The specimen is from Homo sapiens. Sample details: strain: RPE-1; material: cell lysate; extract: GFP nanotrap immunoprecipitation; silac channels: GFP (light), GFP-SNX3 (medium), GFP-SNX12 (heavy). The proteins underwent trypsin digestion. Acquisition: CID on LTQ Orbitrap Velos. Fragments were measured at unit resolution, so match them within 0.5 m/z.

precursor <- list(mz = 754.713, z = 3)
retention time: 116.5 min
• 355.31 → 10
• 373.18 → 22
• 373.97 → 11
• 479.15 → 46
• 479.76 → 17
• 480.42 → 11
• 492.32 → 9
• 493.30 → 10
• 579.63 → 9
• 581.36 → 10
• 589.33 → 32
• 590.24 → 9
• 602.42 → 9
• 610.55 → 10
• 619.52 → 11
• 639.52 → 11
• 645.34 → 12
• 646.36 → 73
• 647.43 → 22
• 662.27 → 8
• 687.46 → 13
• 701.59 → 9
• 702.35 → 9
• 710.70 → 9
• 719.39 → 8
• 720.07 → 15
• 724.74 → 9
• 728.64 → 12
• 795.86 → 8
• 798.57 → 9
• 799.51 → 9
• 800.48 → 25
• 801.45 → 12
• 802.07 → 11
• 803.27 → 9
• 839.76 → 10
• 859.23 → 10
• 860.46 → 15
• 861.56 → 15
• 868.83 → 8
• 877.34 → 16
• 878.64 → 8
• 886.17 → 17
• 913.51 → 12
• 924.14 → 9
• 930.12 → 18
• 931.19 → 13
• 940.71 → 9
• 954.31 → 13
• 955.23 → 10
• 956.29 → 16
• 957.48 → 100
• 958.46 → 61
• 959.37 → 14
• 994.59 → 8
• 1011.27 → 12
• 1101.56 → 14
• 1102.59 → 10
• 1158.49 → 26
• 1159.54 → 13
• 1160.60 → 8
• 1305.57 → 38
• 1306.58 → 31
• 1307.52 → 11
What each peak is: y3 = 355.31 | y7^2 = 373.18 | y9^2 = 479.15 | y4 = 492.32 | y11^2 = 581.36 | y5 = 589.33 | y5 iso1 = 590.24 | y6 = 646.36 | y6 iso1 = 647.43 | y8 = 860.46 | b15^2 = 886.17 | y9 = 957.48 | y9 iso1 = 958.46 | b17^2 = 1011.27 | b8 = 1101.56 | b8 iso1 = 1102.59 | b9 = 1158.49 | b9 iso1 = 1159.54 | b10 = 1305.57 | b10 iso1 = 1306.58
Match: YDR(+10)LEIWDGFPDVGPHIGR(+10) (secure)
Theoretical neutral mass: 2261.1132 Da
Share of listed intensity explained: 53%
Protein: Neuropilin-1 (NRP1, O14786)
Observed mass: 2261.117 Da
Residues whose order the peaks leave open: Y1-D8, G18-R19